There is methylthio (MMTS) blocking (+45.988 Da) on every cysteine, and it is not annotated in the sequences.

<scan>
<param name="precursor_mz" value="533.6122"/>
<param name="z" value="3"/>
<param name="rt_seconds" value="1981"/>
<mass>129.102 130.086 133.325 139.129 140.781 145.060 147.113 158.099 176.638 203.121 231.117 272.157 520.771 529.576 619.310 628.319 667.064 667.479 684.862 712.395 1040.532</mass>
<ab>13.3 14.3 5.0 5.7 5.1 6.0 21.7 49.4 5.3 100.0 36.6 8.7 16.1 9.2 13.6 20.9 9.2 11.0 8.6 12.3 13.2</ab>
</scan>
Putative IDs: {"MVLSGAGGVDHDTLVK": "strong"}
Theoretical neutral mass: 1597.8134 Da; Precursor error: +0.9 ppm; Explained intensity: 72%; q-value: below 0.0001; Protein: Mitochondrial-processing peptidase subunit beta (LOC103512280, A0A1S3D669)
Fragment matches:
203.121 → a2
231.117 → b2
147.113 → y1
628.319 → y13++
520.771 → y10++
130.086 → y1-NH3
619.310 → y13-H2O++
129.102 → y1-H2O
1040.532 → y10
712.395 → y6
684.862 → y14++
145.060 → internal SG

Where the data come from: The sample derives from Diaphorina citri. Cleavage enzyme: trypsin. Source instrument: Q Exactive.